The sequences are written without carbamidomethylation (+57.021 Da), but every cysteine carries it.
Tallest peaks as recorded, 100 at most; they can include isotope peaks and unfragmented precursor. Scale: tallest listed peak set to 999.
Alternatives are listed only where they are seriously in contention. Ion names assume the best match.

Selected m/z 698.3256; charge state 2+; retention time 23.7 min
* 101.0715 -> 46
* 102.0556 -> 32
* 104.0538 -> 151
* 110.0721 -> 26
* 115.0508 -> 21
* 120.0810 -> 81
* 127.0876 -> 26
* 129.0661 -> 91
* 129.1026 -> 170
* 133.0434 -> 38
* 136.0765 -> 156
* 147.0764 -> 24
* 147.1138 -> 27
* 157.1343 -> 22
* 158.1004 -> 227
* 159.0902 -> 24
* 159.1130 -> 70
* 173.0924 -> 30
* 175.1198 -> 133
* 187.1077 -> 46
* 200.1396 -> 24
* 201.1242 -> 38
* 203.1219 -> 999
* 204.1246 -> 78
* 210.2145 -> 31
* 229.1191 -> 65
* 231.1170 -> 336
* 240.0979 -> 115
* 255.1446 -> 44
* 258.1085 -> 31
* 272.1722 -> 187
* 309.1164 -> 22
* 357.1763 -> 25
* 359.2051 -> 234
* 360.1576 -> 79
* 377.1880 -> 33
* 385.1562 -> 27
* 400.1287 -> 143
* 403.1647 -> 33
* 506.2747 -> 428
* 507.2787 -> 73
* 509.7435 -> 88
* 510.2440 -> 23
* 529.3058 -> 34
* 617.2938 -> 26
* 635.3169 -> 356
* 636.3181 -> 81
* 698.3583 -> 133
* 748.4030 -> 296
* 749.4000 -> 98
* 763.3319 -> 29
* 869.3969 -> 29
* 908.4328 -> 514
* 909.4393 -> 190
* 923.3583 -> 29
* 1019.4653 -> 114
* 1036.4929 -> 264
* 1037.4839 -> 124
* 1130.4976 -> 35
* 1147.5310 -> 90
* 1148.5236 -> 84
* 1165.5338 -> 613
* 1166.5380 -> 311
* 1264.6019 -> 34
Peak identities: 175.1198 y1 +R, 272.1722 y2 +P, 359.2051 y3 +S, 506.2747 y4 +F, 635.3169 y5 +E, 748.4030 y6 +L, 908.4328 y7 +C, 1036.4929 y8 +Q, 1165.5338 y9 +E, 1264.6019 y10 +V, 231.1170 b2 +MV, 360.1576 b3 +E, 255.1446 y2-17, 1019.4653 y8-17, 509.7435 y8-18^2+, 1147.5310 y9-18, 203.1219 a2, 201.1242 internal-VE-28, 229.1191 internal-VE, 240.0979 internal-EQ-18, 258.1085 internal-EQ, 357.1763 internal-VEQ, 385.1562 internal-CLE-18, 403.1647 internal-CLE, 101.0715 immonium Q, 102.0556 immonium E, 104.0538 immonium M, 120.0810 immonium F, 133.0434 immonium C(cam), 204.1246 a2 isotope, 507.2787 y4 isotope, 510.2440 y8-18^2+ isotope, 636.3181 y5 isotope, 749.4000 y6 isotope, 909.4393 y7 isotope, 1166.5380 y9 isotope
Peptide call: MVEQCLEFSPR (0.99)
Modifications: only the fixed ones; Share of listed intensity explained: 79%; Neutral mass: 1394.637 Da; Stretches of unproven order: none

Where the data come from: The protein sample was treated with trypsin for digestion. Acquisition details: instrument Q Exactive, fragmentation HCD.